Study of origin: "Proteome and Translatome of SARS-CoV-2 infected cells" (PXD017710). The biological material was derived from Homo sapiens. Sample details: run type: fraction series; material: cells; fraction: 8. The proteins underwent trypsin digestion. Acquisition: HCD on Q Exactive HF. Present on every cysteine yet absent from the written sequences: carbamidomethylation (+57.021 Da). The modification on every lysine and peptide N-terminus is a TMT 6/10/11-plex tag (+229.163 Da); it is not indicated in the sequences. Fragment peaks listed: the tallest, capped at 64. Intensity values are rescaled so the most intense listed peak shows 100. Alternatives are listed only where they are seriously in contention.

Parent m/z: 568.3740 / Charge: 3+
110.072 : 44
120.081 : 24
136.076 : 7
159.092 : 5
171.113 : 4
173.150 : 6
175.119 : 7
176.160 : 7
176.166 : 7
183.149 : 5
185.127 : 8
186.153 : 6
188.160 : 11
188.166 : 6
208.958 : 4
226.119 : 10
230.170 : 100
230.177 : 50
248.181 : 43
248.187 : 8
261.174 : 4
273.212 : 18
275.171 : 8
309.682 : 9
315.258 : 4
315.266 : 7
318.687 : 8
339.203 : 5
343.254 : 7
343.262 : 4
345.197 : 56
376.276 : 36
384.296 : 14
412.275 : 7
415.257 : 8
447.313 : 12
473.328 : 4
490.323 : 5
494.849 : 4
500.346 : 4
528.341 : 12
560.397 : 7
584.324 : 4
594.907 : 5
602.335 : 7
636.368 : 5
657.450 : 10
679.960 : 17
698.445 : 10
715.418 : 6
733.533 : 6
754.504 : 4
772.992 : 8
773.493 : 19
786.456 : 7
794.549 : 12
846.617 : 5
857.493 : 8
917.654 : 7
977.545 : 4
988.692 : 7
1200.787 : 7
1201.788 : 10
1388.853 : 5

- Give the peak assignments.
  y1 +K: 376.276
y2 +K: 733.533
y3 +L: 846.617
y4 +A: 917.654
y5 +A: 988.692
y5²⁺: 494.849
y7²⁺ +SL: 594.907
y9²⁺ +GL: 679.960
b1 +N[Deamidated]: 345.197
b4 +GLS: 602.335
b5 +L: 715.418
b6 +A: 786.456
b7 +A: 857.493
b4-H2O: 584.324
tag ion: 230.170

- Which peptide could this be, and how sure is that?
  N[Deamidated]GLSLAALKK (0.99)